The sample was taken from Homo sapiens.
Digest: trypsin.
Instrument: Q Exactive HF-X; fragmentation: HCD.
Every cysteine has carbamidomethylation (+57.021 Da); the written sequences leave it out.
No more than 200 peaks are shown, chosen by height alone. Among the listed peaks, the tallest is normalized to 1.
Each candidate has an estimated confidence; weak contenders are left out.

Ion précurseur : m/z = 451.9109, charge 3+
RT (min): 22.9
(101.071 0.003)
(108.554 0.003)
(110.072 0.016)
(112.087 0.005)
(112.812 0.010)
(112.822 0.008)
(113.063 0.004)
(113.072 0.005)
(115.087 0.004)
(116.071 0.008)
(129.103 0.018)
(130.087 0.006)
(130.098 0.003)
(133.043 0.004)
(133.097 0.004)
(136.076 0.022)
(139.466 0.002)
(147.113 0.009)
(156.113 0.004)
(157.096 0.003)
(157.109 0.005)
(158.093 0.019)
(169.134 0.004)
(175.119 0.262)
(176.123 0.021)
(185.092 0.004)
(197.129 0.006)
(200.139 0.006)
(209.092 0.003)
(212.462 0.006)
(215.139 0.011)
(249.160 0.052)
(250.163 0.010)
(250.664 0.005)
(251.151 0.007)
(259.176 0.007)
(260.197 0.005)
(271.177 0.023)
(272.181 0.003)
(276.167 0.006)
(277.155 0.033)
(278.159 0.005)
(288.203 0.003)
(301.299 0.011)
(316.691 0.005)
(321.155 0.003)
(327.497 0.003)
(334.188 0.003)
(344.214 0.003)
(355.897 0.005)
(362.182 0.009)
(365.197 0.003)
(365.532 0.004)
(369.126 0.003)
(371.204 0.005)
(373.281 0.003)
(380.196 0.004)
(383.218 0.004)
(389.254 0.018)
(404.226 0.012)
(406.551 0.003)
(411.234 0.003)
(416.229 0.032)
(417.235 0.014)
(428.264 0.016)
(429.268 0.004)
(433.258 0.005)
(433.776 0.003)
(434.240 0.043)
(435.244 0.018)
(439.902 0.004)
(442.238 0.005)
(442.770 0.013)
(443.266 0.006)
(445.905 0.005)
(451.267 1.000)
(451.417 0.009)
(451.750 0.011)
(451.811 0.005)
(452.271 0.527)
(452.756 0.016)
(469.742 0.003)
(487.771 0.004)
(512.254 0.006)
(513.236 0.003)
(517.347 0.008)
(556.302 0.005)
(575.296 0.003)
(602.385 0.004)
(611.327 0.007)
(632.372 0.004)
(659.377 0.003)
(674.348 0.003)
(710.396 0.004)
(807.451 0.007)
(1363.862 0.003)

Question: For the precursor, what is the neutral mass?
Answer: 1352.711 Da, found by subtracting 1.00728 from the m/z and multiplying the difference by 3.

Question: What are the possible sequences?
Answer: ELHLDNN(+0.98)KLTR, probability 95%

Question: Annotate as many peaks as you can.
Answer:
| m/z | ion |
|---|---|
| 110.072 | Imm-H |
| 112.087 | Imm-R-NH3 |
| 157.109 | y1-H2O |
| 158.093 | y1-NH3 |
| 175.119 | y1 |
| 176.123 | y1+i |
| 215.139 | a2 |
| 251.151 | int(LH) |
| 259.176 | y4(2+) |
| 276.167 | y2 |
| 316.691 | y5(2+) |
| 362.182 | b3-H2O |
| 365.197 | y6-NH3(2+) |
| 371.204 | y9(3+) |
| 380.196 | b3 |
| 389.254 | y3 |
| 445.905 | precursor-H2O(3+) |
| 487.771 | y8(2+) |
| 517.347 | y4 |
| 556.302 | y9(2+) |
| 632.372 | y5 |